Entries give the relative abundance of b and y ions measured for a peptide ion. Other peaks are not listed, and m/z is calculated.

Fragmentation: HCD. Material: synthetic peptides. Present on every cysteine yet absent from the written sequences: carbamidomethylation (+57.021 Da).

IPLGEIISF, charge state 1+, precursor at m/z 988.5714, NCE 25
211.144 ... 0.04 b2
253.118 ... 0.01 y2
324.228 ... 0.04 b3
366.202 ... 0.02 y3
381.250 ... 0.03 b4
479.286 ... 0.01 y4
510.292 ... 0.52 b5
623.376 ... 1.00 b6
665.350 ... 0.02 y6
736.460 ... 0.69 b7
823.492 ... 0.21 b8
875.487 ... 0.21 y8

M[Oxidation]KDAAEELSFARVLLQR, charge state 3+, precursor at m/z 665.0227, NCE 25
175.119 ... 0.07 y1
276.138 ... 0.26 b2
391.165 ... 0.13 b3
428.280 ... 0.01 y7^2
462.202 ... 0.07 b4
501.814 ... 0.02 y8^2
533.239 ... 0.04 b5
601.872 ... 0.12 y10^2
628.414 ... 0.01 y5
662.281 ... 0.02 b6
666.393 ... 0.14 y11^2
683.327 ... 0.01 b12^2
730.915 ... 0.24 y12^2
732.861 ... 0.09 b13^2
766.433 ... 0.27 y13^2
789.403 ... 0.09 b14^2
791.324 ... 0.03 b7
801.952 ... 0.40 y14^2
845.945 ... 0.01 b15^2
859.465 ... 1.00 y15^2
909.975 ... 0.02 b16^2
923.513 ... 0.07 y16^2

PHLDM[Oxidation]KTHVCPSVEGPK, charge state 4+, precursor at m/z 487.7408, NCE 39
147.113 ... 0.38 y1
235.119 ... 0.45 b2
244.166 ... 1.00 y2
301.187 ... 0.42 y3
430.230 ... 0.19 y4
437.210 ... 0.07 y8^2
463.230 ... 0.19 b4
488.737 ... 0.07 b8^2
529.298 ... 0.12 y5
538.271 ... 0.05 b9^2
616.330 ... 0.15 y6
713.383 ... 0.38 y7
873.413 ... 0.08 y8

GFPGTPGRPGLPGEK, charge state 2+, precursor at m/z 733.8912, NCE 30
147.113 ... 0.10 y1
205.097 ... 0.01 b2
276.155 ... 0.01 y2
430.230 ... 0.15 y4
460.219 ... 0.03 b5
504.285 ... 0.06 y10^2
554.809 ... 0.02 y11^2
583.320 ... 0.01 y12^2
631.846 ... 1.00 y13^2
697.388 ... 0.03 y7
705.380 ... 0.01 y14^2
1007.563 ... 0.26 y10
1037.553 ... 0.05 b11
1108.611 ... 0.01 y11
1165.632 ... 0.06 y12
1262.685 ... 0.08 y13

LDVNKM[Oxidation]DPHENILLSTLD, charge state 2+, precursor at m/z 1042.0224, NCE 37
229.118 ... 0.31 b2
247.129 ... 0.28 y2
328.187 ... 0.13 b3
348.177 ... 0.02 y3
442.230 ... 0.13 b4
533.753 ... 0.14 b9^2
570.325 ... 0.11 b5
598.274 ... 0.18 b10^2
655.296 ... 1.00 b11^2
711.838 ... 0.54 b12^2
717.360 ... 0.07 b6
768.380 ... 0.60 b13^2
824.922 ... 0.04 b14^2
832.387 ... 0.76 b7
1066.499 ... 0.04 b9
1195.541 ... 0.03 b10
1422.668 ... 0.02 b12

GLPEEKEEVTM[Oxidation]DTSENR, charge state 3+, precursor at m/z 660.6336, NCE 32
171.113 ... 0.22 b2
175.119 ... 0.11 y1
289.162 ... 0.25 y2
418.204 ... 0.11 y3
434.677 ... 0.17 y7^2
485.201 ... 0.29 y8^2
505.237 ... 0.52 y4
606.284 ... 0.59 y5
721.311 ... 0.82 y6
727.825 ... 0.16 y12^2
792.346 ... 0.31 y13^2
856.868 ... 0.26 y14^2
868.346 ... 0.35 y7
905.394 ... 1.00 y15^2
912.431 ... 0.09 b8
969.394 ... 0.31 y8
1011.499 ... 0.04 b9
1068.463 ... 0.07 y9
1197.505 ... 0.03 y10
1326.548 ... 0.04 y11

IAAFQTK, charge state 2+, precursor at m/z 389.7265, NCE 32
147.113 ... 0.13 y1
185.128 ... 0.51 b2
248.160 ... 0.54 y2
256.166 ... 0.04 b3
262.147 ... 0.01 y4^2
297.666 ... 0.01 y5^2
376.219 ... 0.25 y3
523.287 ... 0.38 y4
594.325 ... 0.81 y5
665.362 ... 1.00 y6

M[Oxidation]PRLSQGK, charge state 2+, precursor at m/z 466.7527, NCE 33
147.113 ... 0.79 y1
204.134 ... 1.00 y2
365.189 ... 0.02 b6^2
393.700 ... 0.01 b7^2
419.225 ... 0.01 y4
729.371 ... 0.58 b6
785.463 ... 0.01 y7
786.393 ... 0.97 b7

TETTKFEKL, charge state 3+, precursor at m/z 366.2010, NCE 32
132.102 ... 0.63 y1
231.098 ... 0.45 b2
260.197 ... 1.00 y2
268.658 ... 0.04 y4^2
332.705 ... 0.11 y5^2
383.229 ... 0.15 y6^2
389.239 ... 0.27 y3
433.753 ... 0.17 y7^2
536.308 ... 0.50 y4
664.403 ... 0.45 y5
765.451 ... 0.16 y6

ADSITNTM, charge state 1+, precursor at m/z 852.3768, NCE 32
150.058 ... 0.14 y1
187.071 ... 0.22 b2
251.106 ... 0.55 y2
274.103 ... 1.00 b3
365.149 ... 0.06 y3
387.187 ... 0.17 b4
466.197 ... 0.08 y4
488.235 ... 0.29 b5
602.278 ... 0.10 b6
703.326 ... 0.36 b7

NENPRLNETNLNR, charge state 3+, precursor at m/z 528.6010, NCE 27
175.119 ... 0.03 y1
244.093 ... 0.24 b2
258.648 ... 0.01 y4^2
289.162 ... 0.02 y2
309.172 ... 0.01 y5^2
358.136 ... 0.05 b3
402.246 ... 0.04 y3
419.712 ... 0.01 b7^2
516.289 ... 0.12 y4
565.307 ... 0.01 y9^2
613.834 ... 0.73 y10^2
617.337 ... 0.08 y5
670.855 ... 1.00 y11^2
724.374 ... 0.02 b6
735.376 ... 0.15 y12^2
746.379 ... 0.03 y6
838.417 ... 0.01 b7
860.422 ... 0.01 y7
967.459 ... 0.01 b8
973.506 ... 0.01 y8

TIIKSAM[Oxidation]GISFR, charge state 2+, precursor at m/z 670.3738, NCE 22
175.119 ... 0.06 y1
215.139 ... 0.34 b2
328.223 ... 0.19 b3
409.219 ... 0.10 y3
456.318 ... 0.10 b4
506.766 ... 0.34 y9^2
543.350 ... 0.09 b5
563.308 ... 1.00 y10^2
579.325 ... 0.09 y5
761.423 ... 0.09 b7
797.397 ... 0.16 y7
884.429 ... 0.69 y8
931.528 ... 0.07 b9
1012.524 ... 0.26 y9
1125.609 ... 0.13 y10